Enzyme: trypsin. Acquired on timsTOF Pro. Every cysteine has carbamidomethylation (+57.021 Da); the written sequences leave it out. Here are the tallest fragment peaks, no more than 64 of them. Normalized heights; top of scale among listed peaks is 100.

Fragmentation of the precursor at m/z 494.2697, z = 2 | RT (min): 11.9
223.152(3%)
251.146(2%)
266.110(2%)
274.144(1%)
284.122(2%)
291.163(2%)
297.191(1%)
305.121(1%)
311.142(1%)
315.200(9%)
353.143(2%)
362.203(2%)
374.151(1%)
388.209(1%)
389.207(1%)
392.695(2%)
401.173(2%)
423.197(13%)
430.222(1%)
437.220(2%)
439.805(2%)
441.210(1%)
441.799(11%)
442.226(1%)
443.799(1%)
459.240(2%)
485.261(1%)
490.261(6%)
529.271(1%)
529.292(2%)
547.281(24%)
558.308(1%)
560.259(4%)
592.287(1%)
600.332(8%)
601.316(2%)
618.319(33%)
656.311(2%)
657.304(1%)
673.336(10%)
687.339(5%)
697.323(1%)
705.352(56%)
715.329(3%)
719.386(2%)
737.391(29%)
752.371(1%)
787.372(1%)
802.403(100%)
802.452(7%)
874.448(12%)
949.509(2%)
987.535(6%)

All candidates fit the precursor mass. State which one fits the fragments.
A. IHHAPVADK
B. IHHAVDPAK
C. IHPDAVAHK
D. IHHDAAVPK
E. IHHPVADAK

B fits best. Matches among the b and y ions: 7 for A, 11 for B, 3 for C, 5 for D and 6 for E.

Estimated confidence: 99%
Identified fragments: 315.200 y3, 430.222 y4, 529.292 y5, 600.332 y6, 737.391 y7, 874.448 y8, 251.146 b2, 388.209 b3, 459.240 b4, 558.308 b5, 673.336 b6, 297.191 y3-H2O, 719.386 y7-H2O, 752.371 b7-H2O, 223.152 a2, 485.261 prec-H2O^2, 987.535 prec, 284.122 internal DPA, 423.197 internal HAVD